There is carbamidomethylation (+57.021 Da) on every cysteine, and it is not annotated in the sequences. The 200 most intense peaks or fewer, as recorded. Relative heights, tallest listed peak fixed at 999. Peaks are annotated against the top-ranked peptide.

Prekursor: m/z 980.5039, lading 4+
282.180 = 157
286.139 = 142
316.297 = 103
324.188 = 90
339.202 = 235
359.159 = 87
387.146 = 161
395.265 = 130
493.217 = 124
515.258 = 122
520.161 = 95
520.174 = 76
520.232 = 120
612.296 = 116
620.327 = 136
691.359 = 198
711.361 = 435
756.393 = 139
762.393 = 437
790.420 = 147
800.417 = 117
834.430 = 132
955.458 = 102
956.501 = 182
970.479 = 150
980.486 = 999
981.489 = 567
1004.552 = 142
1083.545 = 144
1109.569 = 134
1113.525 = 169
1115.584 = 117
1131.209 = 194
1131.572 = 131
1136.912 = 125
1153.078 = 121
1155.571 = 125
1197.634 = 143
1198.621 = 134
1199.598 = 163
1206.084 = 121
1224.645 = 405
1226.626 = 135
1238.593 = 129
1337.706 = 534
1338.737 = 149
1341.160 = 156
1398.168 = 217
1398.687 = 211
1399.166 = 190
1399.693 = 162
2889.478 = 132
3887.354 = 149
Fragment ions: y6 = 620.33; y7 = 691.36; y8 = 790.42; y10 = 1004.55; y12 = 1224.65; y13 = 1337.71; y20^2 = 1083.55; y25^2 = 1398.17; b17^2 = 956.50; b4-H2O = 395.27; internal QEE = 387.15
Possible sequences:
1. ILVSVQEELIDEFTHSAYQLHELGYTLVATEATAK - fairly confident, 90%
Modified residues: none
Elemental formula: C177H276N42O58
Bond coverage: 9 of 34
Organism: Phaeodactylum tricornutum
Neutral mass: 3917.986 Da
Order not shown by the fragments: I1-I10, D11-H15, S16-A17, Y18-E22, G24-Y25, T26-L27, T30-K35

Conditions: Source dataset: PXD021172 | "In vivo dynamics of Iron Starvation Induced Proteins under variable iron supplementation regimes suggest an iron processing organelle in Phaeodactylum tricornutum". Biological source: Phaeodactylum tricornutum. Recorded for this sample: material: cells. Proteins were subjected to digestion with trypsin. These spectra were measured on Q Exactive Plus.